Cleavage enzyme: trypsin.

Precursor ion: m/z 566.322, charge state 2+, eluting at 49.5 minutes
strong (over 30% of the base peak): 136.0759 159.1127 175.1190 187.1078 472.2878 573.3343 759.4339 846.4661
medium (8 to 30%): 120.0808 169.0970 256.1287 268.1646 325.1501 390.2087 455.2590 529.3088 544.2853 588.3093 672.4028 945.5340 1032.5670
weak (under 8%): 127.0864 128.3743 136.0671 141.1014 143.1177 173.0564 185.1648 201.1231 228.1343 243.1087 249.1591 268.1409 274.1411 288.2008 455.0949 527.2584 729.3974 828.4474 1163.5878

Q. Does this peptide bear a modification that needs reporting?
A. No, none.

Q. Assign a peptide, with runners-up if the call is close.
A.
1. VSVSSVTPSLR (prob. 0.99)

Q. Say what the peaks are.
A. y(1) = 175.1190; y(2) = 288.2008; y(4) = 472.2878; y(5) = 573.3343; y(6) = 672.4028; y(7) = 759.4339; y(8) = 846.4661; y(9) = 945.5340; y(10) = 1032.5670; b(2) = 187.1078; y(4)-17 = 455.2590; b(2)-18 = 169.0970; b(3)-18 = 268.1646; a(2) = 159.1127; internal VT = 201.1231; internal SVS-18 = 256.1287; internal SVS = 274.1411

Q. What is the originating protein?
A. Abnormal spindle-like microcephaly-associated protein ASH domain-containing protein (PTSG_12785, F2UKJ9, Salpingoeca rosetta), residues 797 to 807.

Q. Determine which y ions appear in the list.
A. y1, y2, y4, y5, y6, y7, y8, y9 and y10.